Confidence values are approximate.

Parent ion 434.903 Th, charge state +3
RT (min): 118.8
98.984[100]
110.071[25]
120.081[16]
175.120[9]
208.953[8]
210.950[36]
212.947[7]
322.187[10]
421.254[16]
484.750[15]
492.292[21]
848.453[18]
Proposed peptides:
1. IGFHDLQAVFR | very strong
Mods: none
Backbone bonds with an ion: 5 of 10
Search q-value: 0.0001
From protein: Rho GTPase-activating protein syd-1 (syd-1, Q86NH1)
Protein positions: 732-742
Order not fixed by the main ion series: I1-H4, D5-Q7
Fragment assignments: 175.120 = y1, 322.187 = y2, 421.254 = y3, 492.292 = y4, 848.453 = y7, 484.750 = y8-NH3++, 110.071 = immonium H, 120.081 = immonium F

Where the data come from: Taxon: Caenorhabditis elegans. Enzyme used for proteolysis: trypsin. Measured on Q Exactive HF (HCD).